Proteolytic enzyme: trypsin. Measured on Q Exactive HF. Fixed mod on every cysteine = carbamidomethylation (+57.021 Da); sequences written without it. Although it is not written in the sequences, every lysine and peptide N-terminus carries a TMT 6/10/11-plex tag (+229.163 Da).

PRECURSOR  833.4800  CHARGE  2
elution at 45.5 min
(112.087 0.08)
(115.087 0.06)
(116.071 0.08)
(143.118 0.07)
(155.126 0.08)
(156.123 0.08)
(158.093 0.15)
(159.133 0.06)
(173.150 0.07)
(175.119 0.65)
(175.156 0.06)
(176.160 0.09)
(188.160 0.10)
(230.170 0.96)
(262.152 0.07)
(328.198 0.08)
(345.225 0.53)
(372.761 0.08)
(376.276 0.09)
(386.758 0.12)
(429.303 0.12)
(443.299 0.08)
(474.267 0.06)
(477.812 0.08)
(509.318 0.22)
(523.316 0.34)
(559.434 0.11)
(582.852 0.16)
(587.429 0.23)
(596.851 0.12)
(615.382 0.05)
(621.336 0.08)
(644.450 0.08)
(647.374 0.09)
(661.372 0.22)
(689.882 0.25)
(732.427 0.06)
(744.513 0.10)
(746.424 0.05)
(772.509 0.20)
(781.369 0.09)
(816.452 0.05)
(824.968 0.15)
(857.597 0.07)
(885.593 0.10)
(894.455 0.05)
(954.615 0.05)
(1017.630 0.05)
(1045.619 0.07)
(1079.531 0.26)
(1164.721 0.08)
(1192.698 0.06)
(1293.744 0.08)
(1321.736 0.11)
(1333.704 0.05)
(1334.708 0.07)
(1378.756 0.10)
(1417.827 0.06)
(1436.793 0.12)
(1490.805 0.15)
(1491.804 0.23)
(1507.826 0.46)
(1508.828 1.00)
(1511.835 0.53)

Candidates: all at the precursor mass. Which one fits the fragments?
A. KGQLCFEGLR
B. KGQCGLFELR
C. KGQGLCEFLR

A; KGQLCFEGLR. The b and y ions that match come to 20 for A, 9 for B and 9 for C.

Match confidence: confident, 99%
Fragment assignments:
* 230.17 = cleaved tag
* 175.12 = y1
* 345.23 = y3
* 523.32 = b5^2+
* 1079.53 = y9
* 689.88 = b8^2+
* 587.43 = b1
* 661.37 = b7^2+
* 772.51 = b3
* 824.97 = p-NH3^2+
* 158.09 = y1-NH3
* 596.85 = b6^2+
* 559.43 = a1
* 1321.74 = b7
* 885.59 = b4
* 744.51 = a3
* 1378.76 = b8
* 781.37 = y6
* 328.20 = y3-NH3
* 1293.74 = a7
* 644.45 = b2
* 112.09 = imm. R-NH3
* 621.34 = y5
* 857.60 = a4
* 1045.62 = b5
* 474.27 = y4
* 1192.70 = b6
* 746.42 = b9^2+
* 894.46 = y7
* 1017.63 = a5